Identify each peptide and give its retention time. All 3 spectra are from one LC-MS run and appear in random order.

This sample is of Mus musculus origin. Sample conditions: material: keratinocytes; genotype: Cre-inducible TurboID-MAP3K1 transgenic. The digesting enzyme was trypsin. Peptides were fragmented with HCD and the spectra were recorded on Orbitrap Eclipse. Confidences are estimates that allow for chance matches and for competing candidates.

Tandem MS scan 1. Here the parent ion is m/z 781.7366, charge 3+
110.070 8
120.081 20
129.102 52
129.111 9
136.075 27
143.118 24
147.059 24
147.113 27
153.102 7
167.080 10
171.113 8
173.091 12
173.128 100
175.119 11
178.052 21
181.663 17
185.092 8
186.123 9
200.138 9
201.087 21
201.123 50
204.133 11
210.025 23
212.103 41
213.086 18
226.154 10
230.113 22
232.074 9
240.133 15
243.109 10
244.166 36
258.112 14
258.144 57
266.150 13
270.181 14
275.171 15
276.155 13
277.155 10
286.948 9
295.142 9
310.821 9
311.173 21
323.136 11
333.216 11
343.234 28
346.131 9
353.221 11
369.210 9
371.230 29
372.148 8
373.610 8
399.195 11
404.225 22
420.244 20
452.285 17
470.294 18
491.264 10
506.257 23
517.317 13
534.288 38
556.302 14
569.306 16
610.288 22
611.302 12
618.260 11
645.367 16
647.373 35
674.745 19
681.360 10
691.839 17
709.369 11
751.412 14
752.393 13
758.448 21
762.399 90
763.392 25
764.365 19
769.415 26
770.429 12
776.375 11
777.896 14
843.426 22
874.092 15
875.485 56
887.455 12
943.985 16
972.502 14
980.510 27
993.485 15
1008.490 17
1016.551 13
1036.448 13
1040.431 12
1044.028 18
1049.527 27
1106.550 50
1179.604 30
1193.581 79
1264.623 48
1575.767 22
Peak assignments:
y1: 147.113
y3: 333.216
y4: 420.244
y5: 534.288
y6: 647.373
y7: 762.399
y8: 875.485
y9: 1049.527
y10: 1106.550
y11: 1193.581
y12: 1264.623
b2: 201.123
b3: 258.144
b4: 371.230
b5: 470.294
b8: 769.415
b10: 980.510
y1-H2O: 129.102
b3-H2O: 240.133
b4-H2O: 353.221
b5-H2O: 452.285
b8-H2O: 751.412
b8-NH3: 752.393
a2: 173.128
a4: 343.234
GI-CO internal: 143.118
GI internal: 171.113
PN internal: 212.103
GC[Propionamide] internal: 232.074
NQ internal: 243.109
VGI internal: 270.181
PNV internal: 311.173
VGNQ internal: 399.195
Peptide: TVGIVGNQPNVASGC[Propionamide]LDINSSVK (prob. 90%)
Retention time: 40.3 min

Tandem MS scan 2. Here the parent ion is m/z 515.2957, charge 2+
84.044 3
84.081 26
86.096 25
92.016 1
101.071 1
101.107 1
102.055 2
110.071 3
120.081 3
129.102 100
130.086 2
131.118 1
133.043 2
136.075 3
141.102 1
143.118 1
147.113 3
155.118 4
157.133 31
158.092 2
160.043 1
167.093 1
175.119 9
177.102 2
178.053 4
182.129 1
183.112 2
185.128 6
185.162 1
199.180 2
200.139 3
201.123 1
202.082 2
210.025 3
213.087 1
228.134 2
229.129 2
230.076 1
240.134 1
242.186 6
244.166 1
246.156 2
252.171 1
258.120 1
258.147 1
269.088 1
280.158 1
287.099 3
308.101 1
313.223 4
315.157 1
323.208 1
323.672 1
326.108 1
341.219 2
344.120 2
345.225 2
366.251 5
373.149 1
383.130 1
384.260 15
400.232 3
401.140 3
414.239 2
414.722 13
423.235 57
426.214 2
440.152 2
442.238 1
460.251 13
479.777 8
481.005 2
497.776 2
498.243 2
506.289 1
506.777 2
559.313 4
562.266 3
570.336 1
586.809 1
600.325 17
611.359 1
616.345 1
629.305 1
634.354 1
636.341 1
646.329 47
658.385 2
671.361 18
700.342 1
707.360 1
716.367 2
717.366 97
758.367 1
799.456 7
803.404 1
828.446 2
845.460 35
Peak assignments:
y1: 175.119
y2: 246.156
y3: 345.225
y4: 460.251
y5: 646.329
y5 2+: 323.672
y6: 717.366
y7: 845.460
y7 2+: 423.235
y8 2+: 479.777
b2: 185.128
b3: 313.223
b4: 384.260
b5: 570.336
y1-NH3: 158.092
y2-NH3: 229.129
y4-H2O: 442.238
y5-NH3: 629.305
y5-NH3 2+: 315.157
y6-NH3: 700.342
y7-NH3 2+: 414.722
b4-H2O: 366.251
a2: 157.133
p-H2O 2+: 506.289
p-NH3 2+: 506.777
KA internal: 200.139
LK internal: 242.186
AWS[Formyl] internal: 373.149
immonium K-NH3: 84.081
immonium L/I: 86.096
immonium K: 101.107
Peptide: ALKAWS[Formyl]VAR (prob. 90%)
Retention time: 25.8 min

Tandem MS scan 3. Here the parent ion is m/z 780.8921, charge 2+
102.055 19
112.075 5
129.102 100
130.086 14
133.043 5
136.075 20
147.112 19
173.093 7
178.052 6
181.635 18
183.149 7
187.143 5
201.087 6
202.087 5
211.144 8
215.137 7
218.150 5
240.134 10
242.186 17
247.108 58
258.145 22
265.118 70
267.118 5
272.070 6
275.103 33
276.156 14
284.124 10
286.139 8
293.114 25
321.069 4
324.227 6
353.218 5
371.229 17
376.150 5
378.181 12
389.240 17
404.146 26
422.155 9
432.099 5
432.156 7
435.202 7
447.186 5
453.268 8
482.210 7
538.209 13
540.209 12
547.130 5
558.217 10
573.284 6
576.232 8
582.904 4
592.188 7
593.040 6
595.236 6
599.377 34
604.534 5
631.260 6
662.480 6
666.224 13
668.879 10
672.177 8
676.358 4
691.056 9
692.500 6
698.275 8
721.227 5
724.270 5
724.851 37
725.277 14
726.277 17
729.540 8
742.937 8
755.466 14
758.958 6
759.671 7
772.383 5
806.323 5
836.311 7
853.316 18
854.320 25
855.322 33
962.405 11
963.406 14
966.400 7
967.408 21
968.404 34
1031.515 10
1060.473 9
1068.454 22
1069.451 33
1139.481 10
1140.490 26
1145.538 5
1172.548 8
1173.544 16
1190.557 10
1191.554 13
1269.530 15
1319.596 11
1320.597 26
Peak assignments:
y1: 147.112
y2: 276.156
y3: 389.240
y5: 599.377
y6: 755.466
y9: 1190.557
y10: 1319.596
b2: 242.186
b3: 371.229
b6: 806.323
b7: 962.405
b9: 1172.548
y1-H2O: 129.102
y1-NH3: 130.086
y2-H2O: 258.145
b3-H2O: 353.218
p-NH3 2+: 772.383
immonium E: 102.055
immonium C(cam): 133.043
y9 13C: 1191.554
Peptide: LKEC[Carbamidomethyl]C[Carbamidomethyl]DK[Formyl]PLLEK (prob. 90%)
Retention time: 26.3 min